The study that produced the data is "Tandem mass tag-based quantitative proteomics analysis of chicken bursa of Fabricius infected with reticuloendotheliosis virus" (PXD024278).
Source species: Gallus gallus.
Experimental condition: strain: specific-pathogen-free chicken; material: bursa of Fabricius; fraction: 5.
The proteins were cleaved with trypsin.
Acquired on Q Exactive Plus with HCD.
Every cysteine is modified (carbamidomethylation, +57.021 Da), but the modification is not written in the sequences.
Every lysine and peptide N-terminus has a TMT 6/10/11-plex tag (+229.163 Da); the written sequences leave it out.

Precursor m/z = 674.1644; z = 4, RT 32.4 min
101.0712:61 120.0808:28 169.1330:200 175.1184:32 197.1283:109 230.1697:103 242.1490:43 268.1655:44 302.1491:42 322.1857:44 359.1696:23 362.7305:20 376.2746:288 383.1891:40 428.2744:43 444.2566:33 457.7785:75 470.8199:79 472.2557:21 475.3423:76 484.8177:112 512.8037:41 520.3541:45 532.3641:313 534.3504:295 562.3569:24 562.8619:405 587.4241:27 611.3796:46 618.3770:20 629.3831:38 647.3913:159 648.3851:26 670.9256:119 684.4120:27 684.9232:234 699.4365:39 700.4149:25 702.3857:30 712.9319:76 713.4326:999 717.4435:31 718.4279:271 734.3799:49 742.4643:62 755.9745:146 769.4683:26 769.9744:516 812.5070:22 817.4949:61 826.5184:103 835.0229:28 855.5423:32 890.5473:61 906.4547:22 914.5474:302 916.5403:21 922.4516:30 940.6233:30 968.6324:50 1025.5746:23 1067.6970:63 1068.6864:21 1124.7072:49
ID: KGPNIVGPFGLLQPVADGVK [firm, 99%]
Modifications: only the fixed ones; Molecular formula: C117[13C]12H212N27[15N]3O31; Calculated monoisotopic mass: 2692.6248 Da; Precursor mass error: +1.4 ppm; Measured neutral mass: 2692.628 Da; Stretches of unproven order: G2-N4, P8-F9
Marked peaks: Q immonium (101.0712), F immonium (120.0808), int PV-CO (169.1330), int PV (197.1283), whole tag (230.1697), int LQ (242.1490), int PVA (268.1655), int GPF (302.1491), int GPFG (359.1696), y1+ (376.2746), int PVAD (383.1891), b4++ (428.2744), y7++ (457.7785), y2+ (475.3423), b5++ (484.8177), y8-H2O++ (512.8037), y3+ (532.3641), b6++ (534.3504), b7++ (562.8619), b1+ (587.4241), y4-H2O+ (629.3831), y4+ (647.3913), b9++ (684.9232), y5-H2O+ (700.4149), b10++ (713.4326), y5+ (718.4279), b11++ (769.9744), y6+ (817.4949), b12++ (826.5184), b4+ (855.5423), b13++ (890.5473), y7+ (914.5474), b5+ (968.6324), y8-NH3+ (1025.5746), b6+ (1067.6970), b7+ (1124.7072)